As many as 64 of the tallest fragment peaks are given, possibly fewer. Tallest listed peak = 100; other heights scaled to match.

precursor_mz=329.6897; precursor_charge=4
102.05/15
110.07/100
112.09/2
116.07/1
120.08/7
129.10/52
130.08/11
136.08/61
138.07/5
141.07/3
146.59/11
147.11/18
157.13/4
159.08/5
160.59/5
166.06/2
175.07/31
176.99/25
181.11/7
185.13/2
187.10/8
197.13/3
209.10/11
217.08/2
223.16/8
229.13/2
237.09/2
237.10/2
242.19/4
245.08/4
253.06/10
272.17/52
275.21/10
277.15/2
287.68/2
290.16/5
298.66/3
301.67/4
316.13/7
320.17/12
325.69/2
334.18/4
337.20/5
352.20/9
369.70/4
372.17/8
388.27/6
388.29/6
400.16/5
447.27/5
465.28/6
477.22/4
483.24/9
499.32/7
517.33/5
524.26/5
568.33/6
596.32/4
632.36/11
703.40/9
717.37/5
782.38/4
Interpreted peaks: [(275.21, "y2"), (388.29, "y3"), (517.33, "y4"), (632.36, "y5"), (703.40, "y6"), (352.20, "y6 2+"), (337.20, "b3"), (129.10, "y1-H2O"), (499.32, "y4-H2O"), (320.17, "b3-NH3"), (160.59, "b3-NH3 2+"), (483.24, "b4-NH3"), (596.32, "b5-NH3"), (298.66, "b5-NH3 2+"), (334.18, "b6-NH3 2+"), (782.38, "b7-NH3"), (157.13, "int(LA-CO)"), (181.11, "int(AH-CO)"), (185.13, "int(LA)"), (209.10, "int(AH)"), (217.08, "int(DE-CO)"), (242.19, "int(LK)"), (245.08, "int(DE)"), (372.17, "int(AHY)"), (102.05, "Imm-E"), (110.07, "Imm-H"), (136.08, "Imm-Y")]
Assignment: KAHYLADELKK
Confidence in the match: 0.99
Elemental formula: C60H98N16O17
Mass error: +0.1 ppm
Share of listed intensity explained: 58%
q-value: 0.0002
Precursor neutral mass: 1314.730 Da
Order taken from the database: K1-H3, Y4-L5

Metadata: Proteins were cut into peptides with trypsin.